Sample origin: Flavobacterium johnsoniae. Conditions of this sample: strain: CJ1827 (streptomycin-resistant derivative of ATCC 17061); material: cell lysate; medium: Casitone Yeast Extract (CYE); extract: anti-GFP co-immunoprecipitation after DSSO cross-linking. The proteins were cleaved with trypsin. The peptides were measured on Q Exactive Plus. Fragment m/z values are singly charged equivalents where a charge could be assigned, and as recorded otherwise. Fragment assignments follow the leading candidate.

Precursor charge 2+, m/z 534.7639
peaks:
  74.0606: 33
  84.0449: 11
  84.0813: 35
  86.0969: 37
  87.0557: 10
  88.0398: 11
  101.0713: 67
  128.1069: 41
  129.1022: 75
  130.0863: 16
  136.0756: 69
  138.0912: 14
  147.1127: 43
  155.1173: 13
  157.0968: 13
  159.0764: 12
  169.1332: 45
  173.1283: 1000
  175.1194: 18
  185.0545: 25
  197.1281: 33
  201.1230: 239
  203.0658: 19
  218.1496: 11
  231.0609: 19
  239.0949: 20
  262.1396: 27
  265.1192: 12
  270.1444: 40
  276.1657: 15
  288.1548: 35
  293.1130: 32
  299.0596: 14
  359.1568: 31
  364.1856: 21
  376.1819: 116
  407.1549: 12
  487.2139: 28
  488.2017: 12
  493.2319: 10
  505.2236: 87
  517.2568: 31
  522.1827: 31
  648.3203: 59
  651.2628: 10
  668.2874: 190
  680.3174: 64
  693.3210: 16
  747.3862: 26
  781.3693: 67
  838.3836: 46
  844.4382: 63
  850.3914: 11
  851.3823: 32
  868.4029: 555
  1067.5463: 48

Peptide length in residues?
The peptide has 9 residues.

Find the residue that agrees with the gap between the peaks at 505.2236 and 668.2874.
Gap 163.0638: tyrosine (Y), residue mass 163.0633.

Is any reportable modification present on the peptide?
Negative.

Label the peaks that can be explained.
147.1127 [y1+] | 262.1396 [y2+] | 376.1819 [y3+] | 505.2236 [y4+] | 668.2874 [y5+] | 781.3693 [y6+] | 868.4029 [y7+] | 201.1230 [b2+] | 288.1548 [b3+] | 129.1022 [y1-H2O+] | 130.0863 [y1-NH3+] | 359.1568 [y3-NH3+] | 487.2139 [y4-H2O+] | 488.2017 [y4-NH3+] | 651.2628 [y5-NH3+] | 850.3914 [y7-H2O+] | 851.3823 [y7-NH3+] | 270.1444 [b3-H2O+] | 74.0606 [a1+] | 173.1283 [a2+] | 265.1192 [YE-CO internal] | 293.1130 [YE internal] | 364.1856 [SLY internal] | 407.1549 [YEN internal] | 493.2319 [SLYE internal] | 522.1827 [YEND internal] | 84.0449 [imm(E-H2O)] | 84.0813 [imm(K-NH3)] | 86.0969 [imm(L/I)] | 87.0557 [imm(N)] | 88.0398 [imm(D)] | 136.0756 [imm(Y)]

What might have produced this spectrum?
TVSLYENDK, 99%

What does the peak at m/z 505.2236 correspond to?
That's y4+ at m/z 505.2236, in other words the last 4 residues (ENDK), charge 1+.

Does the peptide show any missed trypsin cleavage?
None were missed.

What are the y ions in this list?
y1, y2, y3, y4, y5, y6 and y7.

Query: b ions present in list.
b2 and b3.